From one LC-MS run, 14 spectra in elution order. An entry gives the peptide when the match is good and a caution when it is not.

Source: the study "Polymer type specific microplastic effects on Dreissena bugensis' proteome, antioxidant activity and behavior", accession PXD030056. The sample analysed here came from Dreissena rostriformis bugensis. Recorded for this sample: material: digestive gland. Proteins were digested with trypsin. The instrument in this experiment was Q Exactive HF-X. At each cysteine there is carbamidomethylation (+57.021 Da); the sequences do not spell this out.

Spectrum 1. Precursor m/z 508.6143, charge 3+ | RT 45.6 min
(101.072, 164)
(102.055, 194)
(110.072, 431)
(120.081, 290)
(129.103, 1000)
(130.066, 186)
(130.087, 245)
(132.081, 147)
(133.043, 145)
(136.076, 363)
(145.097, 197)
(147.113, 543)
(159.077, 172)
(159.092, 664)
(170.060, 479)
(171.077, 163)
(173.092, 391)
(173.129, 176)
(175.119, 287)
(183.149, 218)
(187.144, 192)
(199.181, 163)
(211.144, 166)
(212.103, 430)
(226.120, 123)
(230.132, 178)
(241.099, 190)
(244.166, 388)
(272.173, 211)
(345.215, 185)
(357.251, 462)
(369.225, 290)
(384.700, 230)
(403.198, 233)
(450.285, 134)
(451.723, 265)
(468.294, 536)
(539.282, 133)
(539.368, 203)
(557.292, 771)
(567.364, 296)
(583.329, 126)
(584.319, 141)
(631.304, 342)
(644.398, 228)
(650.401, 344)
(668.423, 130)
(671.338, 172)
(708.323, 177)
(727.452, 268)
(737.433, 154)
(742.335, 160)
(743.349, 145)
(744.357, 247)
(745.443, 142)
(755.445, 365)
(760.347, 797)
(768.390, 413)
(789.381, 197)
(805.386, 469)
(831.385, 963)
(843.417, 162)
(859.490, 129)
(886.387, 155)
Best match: RPITVTSPNPDTPK as its M+1 isotope (0.99)
Modified residues: none; Explained intensity: 36%; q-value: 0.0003; Neutral mass: 1522.821 Da (M+1 peak)
Marked peaks: 129.103 = y1-H2O | 557.292 = y5 | 147.113 = y1 | 468.294 = b4 | 768.390 = y7 | 244.166 = y2 | 755.445 = b7 | 650.401 = b6-H2O | 567.364 = b5 | 175.119 = b3-H2O 2+ | 727.452 = a7 | 130.087 = y1-NH3 | 384.700 = y7 2+ | 539.368 = a5 | 345.215 = y3 | 671.338 = y6 | 737.433 = b7-H2O | 450.285 = b4-H2O | 539.282 = y5-H2O

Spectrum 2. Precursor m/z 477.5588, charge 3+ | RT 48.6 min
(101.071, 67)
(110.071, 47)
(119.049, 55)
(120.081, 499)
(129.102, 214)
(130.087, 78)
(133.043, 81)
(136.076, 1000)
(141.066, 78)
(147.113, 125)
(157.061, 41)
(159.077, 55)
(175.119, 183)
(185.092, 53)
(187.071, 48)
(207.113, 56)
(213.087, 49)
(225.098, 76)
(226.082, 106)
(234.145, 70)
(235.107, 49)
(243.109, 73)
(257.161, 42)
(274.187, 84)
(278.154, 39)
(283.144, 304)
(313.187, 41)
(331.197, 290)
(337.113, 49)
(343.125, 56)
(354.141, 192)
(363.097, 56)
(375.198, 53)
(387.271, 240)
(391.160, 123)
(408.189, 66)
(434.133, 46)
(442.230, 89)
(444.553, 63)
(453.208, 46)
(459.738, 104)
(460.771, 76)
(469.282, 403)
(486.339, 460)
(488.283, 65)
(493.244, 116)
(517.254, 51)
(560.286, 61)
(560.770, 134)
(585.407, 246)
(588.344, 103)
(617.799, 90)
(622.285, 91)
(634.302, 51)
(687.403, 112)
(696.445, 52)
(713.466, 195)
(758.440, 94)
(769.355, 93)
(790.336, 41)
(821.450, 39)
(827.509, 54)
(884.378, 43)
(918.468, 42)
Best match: YFSDCAVKD[Methyl]PSK (0.85); something unlisted (0.15)
Modified residues: methylation on D9; Mass error: -0.1 ppm; Explained intensity: 47%; Neutral mass: 1429.655 Da
Marked peaks: 136.076 = imm Y | 120.081 = imm F | 283.144 = a2 | 331.197 = y3 | 129.102 = y1-H2O | 560.770 = y10 2+ | 147.113 = y1 | 687.403 = y6 | 459.738 = y8 2+ | 758.440 = y7 | 442.230 = y4-H2O | 133.043 = imm C(cam) | 130.087 = y1-NH3 | 234.145 = y2 | 207.113 = int(FS-CO) | 363.097 = int(SDC) | 185.092 = int(PS) | 634.302 = y11 2+ | 517.254 = y9 2+ | 235.107 = int(FS) | 434.133 = int(SDCA) | 918.468 = y8 | 313.187 = y3-H2O

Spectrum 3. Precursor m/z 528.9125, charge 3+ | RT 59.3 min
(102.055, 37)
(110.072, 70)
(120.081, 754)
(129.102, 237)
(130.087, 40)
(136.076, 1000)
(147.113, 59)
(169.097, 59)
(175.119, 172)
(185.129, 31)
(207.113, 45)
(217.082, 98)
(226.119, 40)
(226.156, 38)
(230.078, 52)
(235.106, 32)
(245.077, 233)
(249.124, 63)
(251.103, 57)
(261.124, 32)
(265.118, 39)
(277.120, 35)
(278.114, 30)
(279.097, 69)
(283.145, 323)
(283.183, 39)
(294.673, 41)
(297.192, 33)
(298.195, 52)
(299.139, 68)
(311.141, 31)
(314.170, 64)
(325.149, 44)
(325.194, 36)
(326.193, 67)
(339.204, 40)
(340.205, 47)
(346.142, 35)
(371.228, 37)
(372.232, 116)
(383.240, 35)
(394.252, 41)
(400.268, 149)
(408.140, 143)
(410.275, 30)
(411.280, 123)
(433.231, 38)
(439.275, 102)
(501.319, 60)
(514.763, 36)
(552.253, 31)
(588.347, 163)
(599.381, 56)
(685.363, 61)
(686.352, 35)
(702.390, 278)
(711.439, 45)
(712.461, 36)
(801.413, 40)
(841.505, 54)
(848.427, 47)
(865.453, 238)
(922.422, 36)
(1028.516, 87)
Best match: FYDEYYNSTPKR as its M+2 isotope (0.99)
Modified residues: none; Explained intensity: 66%; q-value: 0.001; Neutral mass: 1583.716 Da (M+2 peak)
Marked peaks: 136.076 = imm Y | 120.081 = imm F | 283.145 = a2 | 702.390 = y6 | 865.453 = y7 | 245.077 = int(DE) | 175.119 = y1 | 588.347 = y5 | 400.268 = y3 | 408.140 = int(YDE) | 217.082 = int(DE-CO) | 1028.516 = y8 | 279.097 = int(YD) | 685.363 = y6-NH3 | 501.319 = y4 | 251.103 = int(YD-CO) | 848.427 = y7-NH3 | 226.156 = int(PK) | 433.231 = y7 2+ | 102.055 = imm E | 514.763 = y8 2+ | 383.240 = y3-NH3 | 311.141 = b2 | 278.114 = int(YN)

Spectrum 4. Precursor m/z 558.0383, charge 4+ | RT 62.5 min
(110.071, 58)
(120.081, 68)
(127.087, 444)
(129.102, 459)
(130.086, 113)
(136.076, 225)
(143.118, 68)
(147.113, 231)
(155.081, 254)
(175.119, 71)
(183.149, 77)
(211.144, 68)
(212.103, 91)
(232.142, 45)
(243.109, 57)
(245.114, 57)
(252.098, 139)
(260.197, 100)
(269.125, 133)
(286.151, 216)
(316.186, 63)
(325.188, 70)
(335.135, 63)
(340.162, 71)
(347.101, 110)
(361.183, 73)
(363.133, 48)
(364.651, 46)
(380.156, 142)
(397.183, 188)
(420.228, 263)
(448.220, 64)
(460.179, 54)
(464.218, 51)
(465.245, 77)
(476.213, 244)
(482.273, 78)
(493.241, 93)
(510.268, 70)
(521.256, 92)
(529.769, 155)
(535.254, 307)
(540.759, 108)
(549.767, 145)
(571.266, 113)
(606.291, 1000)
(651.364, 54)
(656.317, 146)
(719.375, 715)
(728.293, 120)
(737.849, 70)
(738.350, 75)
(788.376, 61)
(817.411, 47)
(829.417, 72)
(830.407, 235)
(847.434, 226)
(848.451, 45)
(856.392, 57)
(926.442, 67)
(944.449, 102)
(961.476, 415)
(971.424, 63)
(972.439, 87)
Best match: TKPLNVTYGLGIDKHDDEGR as its M+1 isotope (0.90)
Modified residues: none; Explained intensity: 16%; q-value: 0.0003; Neutral mass: 2228.124 Da (M+1 peak)
Marked peaks: 476.213 = y4 | 136.076 = imm Y | 656.317 = y12 2+ | 728.293 = y6 | 571.266 = y10 2+ | 738.350 = y13 2+ isotope | 361.183 = y3 | 175.119 = y1 | 737.849 = y13 2+ | 971.424 = y8 | 788.376 = y14 2+ | 110.071 = imm H | 856.392 = y7 | 364.651 = y6 2+ | 232.142 = y2

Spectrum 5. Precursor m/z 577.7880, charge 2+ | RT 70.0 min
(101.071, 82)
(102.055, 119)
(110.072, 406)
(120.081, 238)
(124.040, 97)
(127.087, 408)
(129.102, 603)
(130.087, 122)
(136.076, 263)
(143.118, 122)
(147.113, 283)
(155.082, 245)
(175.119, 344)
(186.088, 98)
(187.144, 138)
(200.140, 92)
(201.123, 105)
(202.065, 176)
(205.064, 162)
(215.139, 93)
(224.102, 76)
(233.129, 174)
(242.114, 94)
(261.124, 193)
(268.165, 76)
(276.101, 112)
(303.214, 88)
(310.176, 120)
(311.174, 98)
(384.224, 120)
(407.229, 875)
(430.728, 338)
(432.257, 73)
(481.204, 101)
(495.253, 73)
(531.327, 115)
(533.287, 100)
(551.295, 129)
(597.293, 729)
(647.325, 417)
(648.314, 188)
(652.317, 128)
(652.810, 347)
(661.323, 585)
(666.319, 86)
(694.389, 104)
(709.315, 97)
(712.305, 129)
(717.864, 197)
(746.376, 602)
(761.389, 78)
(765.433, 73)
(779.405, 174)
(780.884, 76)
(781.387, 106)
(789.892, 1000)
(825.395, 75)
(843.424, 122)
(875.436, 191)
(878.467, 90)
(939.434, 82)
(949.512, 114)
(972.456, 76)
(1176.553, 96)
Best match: LTNLDM[Oxidation]FQR as its M+1 isotope (0.85); something unlisted (0.15)
Modified residues: oxidation on M6; Explained intensity: 14%; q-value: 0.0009; Neutral mass: 1153.561 Da (M+1 peak)
Marked peaks: 175.119 = y1 | 120.081 = imm F | 875.436 = y7-CH4SO | 648.314 = y5-CH4SO | 187.144 = a2 | 712.305 = y5 | 533.287 = y4-CH4SO | 311.174 = b3-H2O | 215.139 = b2 | 939.434 = y7 | 101.071 = imm Q | 761.389 = y6-CH4SO | 825.395 = y6

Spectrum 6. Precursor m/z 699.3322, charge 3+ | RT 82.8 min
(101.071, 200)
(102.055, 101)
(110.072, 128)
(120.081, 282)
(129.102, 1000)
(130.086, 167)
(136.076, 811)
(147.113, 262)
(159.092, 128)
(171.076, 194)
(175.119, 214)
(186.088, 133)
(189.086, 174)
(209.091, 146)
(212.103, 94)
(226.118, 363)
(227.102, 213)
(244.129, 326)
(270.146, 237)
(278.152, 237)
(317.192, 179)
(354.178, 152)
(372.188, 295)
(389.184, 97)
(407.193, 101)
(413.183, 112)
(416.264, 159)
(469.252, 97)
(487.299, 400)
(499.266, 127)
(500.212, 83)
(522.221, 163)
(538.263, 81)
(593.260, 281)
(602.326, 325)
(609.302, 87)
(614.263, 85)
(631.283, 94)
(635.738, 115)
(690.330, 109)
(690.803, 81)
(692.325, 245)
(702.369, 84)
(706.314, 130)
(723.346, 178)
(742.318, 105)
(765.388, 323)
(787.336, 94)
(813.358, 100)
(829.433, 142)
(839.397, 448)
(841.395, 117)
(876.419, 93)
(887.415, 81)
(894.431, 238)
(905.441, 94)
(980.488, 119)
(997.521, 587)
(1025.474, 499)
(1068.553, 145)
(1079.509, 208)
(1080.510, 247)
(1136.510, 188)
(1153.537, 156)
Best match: KFFDANYQGQEYDAVAAR as its M+3 isotope (0.99)
Modified residues: none; Explained intensity: 34%; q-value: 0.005; Neutral mass: 2094.975 Da (M+3 peak)
Marked peaks: 136.076 = imm Y | 487.299 = y5 | 602.326 = y6 | 765.388 = y7 | 120.081 = imm F | 1080.510 = y10 isotope | 692.325 = parent-H2O 3+ | 894.431 = y8 | 175.119 = y1 | 1079.509 = y10 | 101.071 = imm Q | 317.192 = y3 | 723.346 = b6 | 416.264 = y4 | 706.314 = b6-NH3 | 102.055 = imm E | 876.419 = y8-H2O | 609.302 = b5 | 538.263 = b4

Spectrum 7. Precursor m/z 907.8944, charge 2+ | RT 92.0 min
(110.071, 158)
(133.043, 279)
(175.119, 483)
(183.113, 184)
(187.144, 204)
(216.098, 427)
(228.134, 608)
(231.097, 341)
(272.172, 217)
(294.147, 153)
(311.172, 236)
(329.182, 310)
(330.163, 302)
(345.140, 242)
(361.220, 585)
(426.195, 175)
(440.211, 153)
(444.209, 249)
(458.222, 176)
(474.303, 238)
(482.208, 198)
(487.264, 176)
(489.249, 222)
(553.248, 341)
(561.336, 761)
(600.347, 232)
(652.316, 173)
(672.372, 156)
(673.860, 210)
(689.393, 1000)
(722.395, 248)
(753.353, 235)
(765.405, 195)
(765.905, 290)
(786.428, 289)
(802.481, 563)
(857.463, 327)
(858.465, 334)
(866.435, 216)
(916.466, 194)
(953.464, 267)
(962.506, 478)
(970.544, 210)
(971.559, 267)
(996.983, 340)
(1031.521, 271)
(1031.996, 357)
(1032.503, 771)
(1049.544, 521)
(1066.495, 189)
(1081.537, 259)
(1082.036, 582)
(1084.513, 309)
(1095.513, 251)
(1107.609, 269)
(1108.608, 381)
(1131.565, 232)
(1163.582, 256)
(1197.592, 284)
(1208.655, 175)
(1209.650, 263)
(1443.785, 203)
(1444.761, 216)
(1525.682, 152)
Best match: GSDECGIESNIVAGMM[Oxidation]K as its M+1 isotope (0.75); GSDECGIESNIVAGM[Oxidation]MK as its M+1 isotope (0.05); something unlisted (0.20)
Neutral mass: 1813.774 Da (M+1 peak)
Marked peaks (top candidate): 553.248 = y5 | 133.043 = imm C(cam) | 1031.521 = y10-CH4SO | 1095.513 = y10 | 489.249 = y5-CH4SO | 482.208 = y4 | 765.405 = y7 | 652.316 = y6 | 294.147 = y2

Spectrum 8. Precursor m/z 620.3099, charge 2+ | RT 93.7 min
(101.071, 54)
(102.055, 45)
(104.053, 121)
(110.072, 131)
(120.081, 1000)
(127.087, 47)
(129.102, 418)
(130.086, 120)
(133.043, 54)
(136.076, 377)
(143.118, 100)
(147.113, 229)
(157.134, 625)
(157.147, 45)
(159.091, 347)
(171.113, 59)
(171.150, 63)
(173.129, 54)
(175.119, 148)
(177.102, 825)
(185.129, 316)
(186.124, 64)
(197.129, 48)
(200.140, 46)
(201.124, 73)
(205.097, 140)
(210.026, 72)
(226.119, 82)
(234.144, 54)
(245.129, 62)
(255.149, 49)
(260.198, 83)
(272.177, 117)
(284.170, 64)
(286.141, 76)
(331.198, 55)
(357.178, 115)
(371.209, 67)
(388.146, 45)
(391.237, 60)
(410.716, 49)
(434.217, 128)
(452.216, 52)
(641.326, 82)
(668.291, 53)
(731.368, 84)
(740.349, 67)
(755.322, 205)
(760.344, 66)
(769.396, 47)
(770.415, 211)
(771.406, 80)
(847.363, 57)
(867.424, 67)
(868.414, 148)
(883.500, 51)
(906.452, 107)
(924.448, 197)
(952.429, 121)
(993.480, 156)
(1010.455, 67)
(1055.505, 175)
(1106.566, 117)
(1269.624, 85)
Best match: LAWLSTDSMSK as its M+1 isotope (0.99)
Modified residues: none; Explained intensity: 31%; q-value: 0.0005; Neutral mass: 1238.605 Da (M+1 peak)
Marked peaks: 157.134 = a2 | 129.102 = y1-H2O | 159.091 = imm W | 185.129 = b2 | 147.113 = y1 | 755.322 = y7 | 868.414 = y8 | 104.053 = imm M | 130.086 = y1-NH3 | 371.209 = b3 | 234.144 = y2 | 668.291 = y6 | 452.216 = y4

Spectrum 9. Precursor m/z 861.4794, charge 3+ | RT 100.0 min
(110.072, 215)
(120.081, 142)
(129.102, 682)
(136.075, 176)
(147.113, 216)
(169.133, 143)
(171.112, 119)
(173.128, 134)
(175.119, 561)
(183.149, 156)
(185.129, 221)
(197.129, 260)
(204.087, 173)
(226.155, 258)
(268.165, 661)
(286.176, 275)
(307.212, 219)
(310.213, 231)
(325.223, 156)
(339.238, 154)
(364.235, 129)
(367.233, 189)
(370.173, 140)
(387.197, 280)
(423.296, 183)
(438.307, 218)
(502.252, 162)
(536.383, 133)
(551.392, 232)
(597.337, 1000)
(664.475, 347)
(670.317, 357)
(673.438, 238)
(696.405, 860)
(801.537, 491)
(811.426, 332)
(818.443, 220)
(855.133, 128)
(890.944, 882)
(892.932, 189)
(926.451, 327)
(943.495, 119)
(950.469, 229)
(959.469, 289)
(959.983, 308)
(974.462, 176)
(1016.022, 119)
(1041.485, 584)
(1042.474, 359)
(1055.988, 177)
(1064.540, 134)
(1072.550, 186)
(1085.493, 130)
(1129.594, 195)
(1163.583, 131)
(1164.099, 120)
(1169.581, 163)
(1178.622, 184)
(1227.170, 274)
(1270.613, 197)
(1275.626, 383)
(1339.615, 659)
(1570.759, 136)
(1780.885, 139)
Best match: KPVLLLHPLGGWTKDDDVPLPDR as its M+1 isotope (0.99)
Modified residues: none; Explained intensity: 66%; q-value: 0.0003; Neutral mass: 2581.416 Da (M+1 peak)
Marked peaks: 597.337 = y5 | 890.944 = y16 2+ | 696.405 = y6 | 268.165 = int(PLG) | 1041.485 = y9 | 175.119 = y1 | 801.537 = b7 | 664.475 = b6 | 811.426 = y7 | 926.451 = y8 | 959.469 = y17 2+ | 387.197 = y3 | 1227.170 = y22 2+ | 197.129 = int(PV) | 226.155 = b2 | 673.438 = int(PVLLLH) | 551.392 = b5 | 310.213 = int(PVL) | 950.469 = y17-H2O 2+ | 818.443 = y22 3+ | 307.212 = b3-H2O | 438.307 = b4 | 110.072 = imm H | 1270.613 = y11 | 1072.550 = y19 2+ | 1178.622 = y21 2+ | 423.296 = int(PVLL) | 1169.581 = y10 | 325.223 = b3 | 169.133 = int(PV-CO) | 370.173 = y3-NH3 | 1780.885 = y16 | 1570.759 = y14 | 536.383 = int(PVLLL) | 364.235 = int(LLH) | 855.133 = parent-H2O 3+ | 171.112 = int(LG) | 1016.022 = y18 2+ | 943.495 = b17 2+

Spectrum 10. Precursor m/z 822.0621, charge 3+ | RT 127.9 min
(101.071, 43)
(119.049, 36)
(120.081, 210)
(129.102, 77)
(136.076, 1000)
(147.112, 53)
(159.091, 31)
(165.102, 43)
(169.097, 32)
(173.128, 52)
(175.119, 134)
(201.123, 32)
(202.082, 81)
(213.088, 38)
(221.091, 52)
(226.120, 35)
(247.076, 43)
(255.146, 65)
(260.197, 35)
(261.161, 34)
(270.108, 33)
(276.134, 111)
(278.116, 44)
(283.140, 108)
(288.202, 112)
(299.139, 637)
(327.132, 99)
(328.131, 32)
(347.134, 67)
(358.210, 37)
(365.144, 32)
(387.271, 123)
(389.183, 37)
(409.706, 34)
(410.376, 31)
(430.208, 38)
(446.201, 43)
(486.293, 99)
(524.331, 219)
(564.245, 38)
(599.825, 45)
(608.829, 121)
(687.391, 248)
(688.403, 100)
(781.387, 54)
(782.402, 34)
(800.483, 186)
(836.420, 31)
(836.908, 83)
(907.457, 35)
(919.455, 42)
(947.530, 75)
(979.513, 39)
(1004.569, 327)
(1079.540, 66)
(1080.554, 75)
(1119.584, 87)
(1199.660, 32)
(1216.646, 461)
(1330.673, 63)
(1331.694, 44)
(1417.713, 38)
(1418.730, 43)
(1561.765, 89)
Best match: YYGGSVFQGSSNPDGFLYHVLR as its M+1 isotope (0.90); YYGGSVFQ[Deamidated]GSSNPDGFLYHVLR (0.05)
Modified residues: none; Explained intensity: 75%; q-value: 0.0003; Neutral mass: 2463.164 Da (M+1 peak)
Marked peaks (top candidate): 136.076 = imm Y | 299.139 = a2 | 1216.646 = y10 | 1004.569 = y8 | 687.391 = y5 | 524.331 = y4 | 120.081 = imm F | 800.483 = y6 | 175.119 = y1 | 387.271 = y3 | 608.829 = y10 2+ | 288.202 = y2 | 276.134 = int(FQ) | 327.132 = b2 | 1561.765 = y14 | 1119.584 = y9 | 836.908 = y15-NH3 2+ | 202.082 = int(SN) | 947.530 = y7 | 1330.673 = y11 | 781.387 = y14 2+ | 221.091 = int(YG) | 599.825 = y10-H2O 2+ | 101.071 = imm Q | 213.088 = int(PD) | 1417.713 = y12 | 261.161 = int(FL) | 270.108 = int(PDG) | 365.144 = int(YGGS) | 836.420 = y15-H2O 2+

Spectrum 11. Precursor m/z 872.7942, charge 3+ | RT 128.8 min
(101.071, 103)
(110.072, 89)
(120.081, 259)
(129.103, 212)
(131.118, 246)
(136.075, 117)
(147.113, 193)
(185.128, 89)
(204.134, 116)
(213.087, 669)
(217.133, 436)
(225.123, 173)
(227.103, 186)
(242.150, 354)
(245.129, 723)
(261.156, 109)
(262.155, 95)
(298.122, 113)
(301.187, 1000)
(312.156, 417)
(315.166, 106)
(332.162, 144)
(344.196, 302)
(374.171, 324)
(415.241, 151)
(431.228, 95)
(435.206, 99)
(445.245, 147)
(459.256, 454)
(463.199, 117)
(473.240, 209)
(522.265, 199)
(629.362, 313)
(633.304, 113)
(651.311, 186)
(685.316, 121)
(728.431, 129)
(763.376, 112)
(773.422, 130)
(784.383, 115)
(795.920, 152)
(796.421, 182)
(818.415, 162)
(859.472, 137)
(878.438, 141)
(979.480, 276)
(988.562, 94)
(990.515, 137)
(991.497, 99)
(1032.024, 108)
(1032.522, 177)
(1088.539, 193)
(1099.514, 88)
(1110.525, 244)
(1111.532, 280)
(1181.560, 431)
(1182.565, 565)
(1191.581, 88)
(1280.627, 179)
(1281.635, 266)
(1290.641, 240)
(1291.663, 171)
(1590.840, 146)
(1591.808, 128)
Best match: LQPDVPEFVPGQLHADVPEFVPGK as its M+1 isotope (0.90)
Modified residues: none; Explained intensity: 37%; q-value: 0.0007; Neutral mass: 2615.361 Da (M+1 peak)
Marked peaks: 301.187 = y3 | 312.156 = int(PDV) | 242.150 = b2 | 374.171 = int(PEF) | 344.196 = int(FVP) | 120.081 = imm F | 1290.641 = b12-NH3 | 129.103 = y1-H2O | 473.240 = int(VPEF) | 147.113 = y1 | 796.421 = y15 2+ isotope | 1032.522 = y19 2+ isotope | 225.123 = b2-NH3 | 1291.663 = y12-NH3 | 795.920 = y15 2+ | 1590.840 = y15 | 773.422 = y7 | 685.316 = int(PDVPEF) | 204.134 = y2 | 1032.024 = y19 2+ | 101.071 = imm Q | 110.072 = imm H

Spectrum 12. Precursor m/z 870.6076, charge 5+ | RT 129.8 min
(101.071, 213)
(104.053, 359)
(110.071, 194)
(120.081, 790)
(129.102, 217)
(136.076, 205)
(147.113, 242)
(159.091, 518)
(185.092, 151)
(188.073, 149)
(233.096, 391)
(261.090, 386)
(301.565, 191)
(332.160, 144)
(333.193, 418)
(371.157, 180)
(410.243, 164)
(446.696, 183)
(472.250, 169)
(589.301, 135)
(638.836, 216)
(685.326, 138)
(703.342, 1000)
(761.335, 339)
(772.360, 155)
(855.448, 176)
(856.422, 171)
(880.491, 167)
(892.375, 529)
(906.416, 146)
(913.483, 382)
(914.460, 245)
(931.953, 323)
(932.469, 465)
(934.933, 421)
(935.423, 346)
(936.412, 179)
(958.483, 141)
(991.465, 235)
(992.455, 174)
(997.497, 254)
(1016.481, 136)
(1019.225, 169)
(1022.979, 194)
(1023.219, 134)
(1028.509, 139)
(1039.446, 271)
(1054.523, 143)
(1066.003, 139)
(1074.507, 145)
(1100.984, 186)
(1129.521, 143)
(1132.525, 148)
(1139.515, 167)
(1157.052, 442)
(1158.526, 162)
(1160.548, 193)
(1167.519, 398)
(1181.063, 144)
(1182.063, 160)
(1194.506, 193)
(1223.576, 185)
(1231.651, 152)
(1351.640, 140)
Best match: MEQNYDREEEAGTPTHVVNWVNGVLQGEHDPIPGTDWK as its M+1 isotope (0.85); something unlisted (0.15)
Modified residues: none; Explained intensity: 38%; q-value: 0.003; Neutral mass: 4348.002 Da (M+1 peak)
Marked peaks: 703.342 = y6 | 159.091 = imm W | 932.469 = y25 3+ | 333.193 = y2 | 233.096 = a2 | 261.090 = b2 | 913.483 = y8 | 104.053 = imm M | 931.953 = y17 2+ | 147.113 = y1 | 129.102 = y1-H2O | 101.071 = imm Q | 136.076 = imm Y | 110.071 = imm H | 1100.984 = b19 2+ | 371.157 = int(PGTD) | 1351.640 = y12 | 1028.509 = y9 | 685.326 = y6-H2O

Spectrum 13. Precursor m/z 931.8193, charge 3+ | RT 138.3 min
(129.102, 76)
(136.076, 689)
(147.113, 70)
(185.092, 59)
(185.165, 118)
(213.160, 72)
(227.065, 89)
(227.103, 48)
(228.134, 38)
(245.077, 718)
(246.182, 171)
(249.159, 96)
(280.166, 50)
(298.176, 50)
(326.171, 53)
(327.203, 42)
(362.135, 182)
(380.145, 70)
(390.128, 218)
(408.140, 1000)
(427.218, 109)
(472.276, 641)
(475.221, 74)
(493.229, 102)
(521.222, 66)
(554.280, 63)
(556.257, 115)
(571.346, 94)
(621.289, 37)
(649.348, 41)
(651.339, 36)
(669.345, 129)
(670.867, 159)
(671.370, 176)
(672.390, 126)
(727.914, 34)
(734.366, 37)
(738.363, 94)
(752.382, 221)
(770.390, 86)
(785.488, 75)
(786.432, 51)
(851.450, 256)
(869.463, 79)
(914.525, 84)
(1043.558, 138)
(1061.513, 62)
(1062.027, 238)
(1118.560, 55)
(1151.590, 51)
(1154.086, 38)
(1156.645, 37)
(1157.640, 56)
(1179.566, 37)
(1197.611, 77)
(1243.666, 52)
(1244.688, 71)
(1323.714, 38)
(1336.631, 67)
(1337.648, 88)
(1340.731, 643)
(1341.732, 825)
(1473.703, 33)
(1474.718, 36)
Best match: VLNASALPMLGHLHPEFTQIMDEVK as its M+3 isotope (0.40); VLNASALPMLGHLHPEFTQ[Deamidated]IMDEVK as its M+2 isotope (0.20); something unlisted (0.40)
Neutral mass: 2792.436 Da (M+3 peak)
Marked peaks (top candidate): 246.182 = y2 | 185.165 = a2 | 1337.648 = y24-NH3 2+ | 129.102 = y1-H2O | 213.160 = b2 | 147.113 = y1 | 1336.631 = y11 | 1061.513 = y18 2+ | 327.203 = b3 | 621.289 = y5 | 734.366 = y6 | 1474.718 = y12 isotope | 727.914 = b14 2+ | 1473.703 = y12

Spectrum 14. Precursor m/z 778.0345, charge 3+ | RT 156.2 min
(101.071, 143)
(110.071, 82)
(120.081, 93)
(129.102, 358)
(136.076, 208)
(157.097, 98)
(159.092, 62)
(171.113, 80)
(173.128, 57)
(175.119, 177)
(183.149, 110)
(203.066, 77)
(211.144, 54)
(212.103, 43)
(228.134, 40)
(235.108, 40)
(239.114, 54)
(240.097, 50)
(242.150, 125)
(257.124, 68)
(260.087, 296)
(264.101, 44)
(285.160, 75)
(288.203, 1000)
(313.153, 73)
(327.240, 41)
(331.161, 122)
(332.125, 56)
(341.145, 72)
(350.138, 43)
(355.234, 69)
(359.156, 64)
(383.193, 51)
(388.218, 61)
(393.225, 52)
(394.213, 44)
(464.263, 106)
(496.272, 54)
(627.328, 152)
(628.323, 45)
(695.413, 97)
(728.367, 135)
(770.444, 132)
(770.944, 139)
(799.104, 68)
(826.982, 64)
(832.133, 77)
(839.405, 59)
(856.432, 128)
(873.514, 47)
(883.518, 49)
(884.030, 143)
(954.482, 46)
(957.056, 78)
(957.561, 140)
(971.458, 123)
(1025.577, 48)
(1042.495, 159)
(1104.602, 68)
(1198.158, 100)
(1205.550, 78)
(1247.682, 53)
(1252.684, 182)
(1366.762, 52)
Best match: SDGVPIN[Deamidated]GLSWYADQTYAAFR (0.90)
Modified residues: deamidation on N7; Mass error: +0.4 ppm; Explained intensity: 35%; Neutral mass: 2331.082 Da
Marked peaks: 260.087 = b3 | 136.076 = imm Y | 175.119 = y1 | 1042.495 = y9 | 627.328 = y5 | 101.071 = imm Q | 728.367 = y6 | 856.432 = y7 | 971.458 = y8 | 331.161 = a4 | 464.263 = y4 | 120.081 = imm F | 1205.550 = y10 | 203.066 = b2 | 341.145 = b4-H2O | 359.156 = b4 | 159.092 = imm W | 839.405 = y7-NH3 | 393.225 = y3 | 383.193 = int(PIN[Deamidated]G)